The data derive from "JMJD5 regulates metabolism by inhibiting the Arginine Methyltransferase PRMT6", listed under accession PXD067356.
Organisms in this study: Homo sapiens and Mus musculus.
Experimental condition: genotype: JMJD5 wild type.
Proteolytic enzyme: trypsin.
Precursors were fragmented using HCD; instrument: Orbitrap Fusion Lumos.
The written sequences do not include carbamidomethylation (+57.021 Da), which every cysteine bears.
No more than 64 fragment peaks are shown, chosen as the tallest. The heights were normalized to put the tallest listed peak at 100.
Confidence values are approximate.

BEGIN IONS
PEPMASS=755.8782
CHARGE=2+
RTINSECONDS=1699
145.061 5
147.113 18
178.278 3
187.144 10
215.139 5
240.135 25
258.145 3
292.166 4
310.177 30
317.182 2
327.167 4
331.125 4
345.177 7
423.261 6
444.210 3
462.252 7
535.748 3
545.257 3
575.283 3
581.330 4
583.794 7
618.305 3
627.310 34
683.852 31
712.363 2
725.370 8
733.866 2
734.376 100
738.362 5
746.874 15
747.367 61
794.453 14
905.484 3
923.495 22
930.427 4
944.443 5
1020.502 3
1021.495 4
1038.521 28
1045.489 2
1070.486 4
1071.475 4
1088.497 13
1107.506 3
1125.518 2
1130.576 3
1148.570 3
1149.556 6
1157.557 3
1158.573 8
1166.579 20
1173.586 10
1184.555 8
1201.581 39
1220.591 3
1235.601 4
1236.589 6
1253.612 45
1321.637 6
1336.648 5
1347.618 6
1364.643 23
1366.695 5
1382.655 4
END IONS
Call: (carb)-TLSQDEGRGTLYK (prob. 0.85)
Molecular formula: C63H103N19O24
Calculated monoisotopic mass: 1509.7423 Da
Error: -0.3 ppm
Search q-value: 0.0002
Taxon: Homo sapiens
Order not shown by the fragments: G7-R8, G9-T10
Fragment assignments:
* 145.061 = b1+
* 147.113 = y1+
* 187.144 = int TL-CO
* 215.139 = int TL
* 240.135 = b2-H2O+
* 258.145 = b2+
* 292.166 = y2-H2O+
* 310.177 = y2+
* 317.182 = a3+
* 327.167 = b3-H2O+
* 331.125 = int SQD
* 345.177 = b3+
* 423.261 = y3+
* 444.210 = int LSQD
* 462.252 = y8++
* 535.748 = b10-H2O++
* 575.283 = y10-NH3++
* 581.330 = y5+
* 583.794 = y10++
* 618.305 = y11-H2O++
* 627.310 = y11++
* 683.852 = y12++
* 746.874 = prec-H2O++
* 747.367 = prec-NH3++
* 794.453 = y7+
* 905.484 = y8-H2O+
* 923.495 = y8+
* 930.427 = b8+
* 1020.502 = y9-H2O+
* 1021.495 = y9-NH3+
* 1038.521 = y9+
* 1070.486 = b10-H2O+
* 1071.475 = b10-NH3+
* 1088.497 = b10+
* 1148.570 = y10-H2O+
* 1149.556 = y10-NH3+
* 1166.579 = y10+
* 1173.586 = a11+
* 1184.555 = b11-NH3+
* 1201.581 = b11+
* 1235.601 = y11-H2O+
* 1236.589 = y11-NH3+
* 1253.612 = y11+
* 1336.648 = a12+
* 1347.618 = b12-NH3+
* 1364.643 = b12+
* 1366.695 = y12+